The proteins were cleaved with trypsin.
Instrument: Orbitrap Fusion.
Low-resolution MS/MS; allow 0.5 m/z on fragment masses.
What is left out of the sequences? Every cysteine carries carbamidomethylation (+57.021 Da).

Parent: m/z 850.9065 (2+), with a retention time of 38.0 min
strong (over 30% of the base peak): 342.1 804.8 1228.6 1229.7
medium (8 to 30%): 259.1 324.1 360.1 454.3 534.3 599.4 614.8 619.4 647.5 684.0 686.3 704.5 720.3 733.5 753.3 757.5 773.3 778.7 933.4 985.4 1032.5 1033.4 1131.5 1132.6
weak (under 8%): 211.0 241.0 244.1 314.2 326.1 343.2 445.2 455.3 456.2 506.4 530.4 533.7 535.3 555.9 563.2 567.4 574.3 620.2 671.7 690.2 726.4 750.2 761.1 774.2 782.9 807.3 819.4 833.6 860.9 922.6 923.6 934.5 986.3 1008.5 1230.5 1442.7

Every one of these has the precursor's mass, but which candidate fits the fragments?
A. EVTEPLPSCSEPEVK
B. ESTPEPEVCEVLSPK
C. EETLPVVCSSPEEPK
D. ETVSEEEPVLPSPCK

The answer is C, EETLPVVCSSPEEPK.

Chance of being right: 99%
Fragment assignments: 241.0 is b2-H2O, 244.1 is y2, 259.1 is b2, 342.1 is b3-H2O, 360.1 is b3, 445.2 is a4, 599.4 is y5, 614.8 is y11²⁺, 686.3 is y6, 773.3 is y7, 774.2 is y7 13C, 933.4 is y8, 934.5 is y8 13C, 1032.5 is y9, 1033.4 is y9 13C, 1131.5 is y10, 1228.6 is y11, 1229.7 is y11 13C, 1442.7 is y13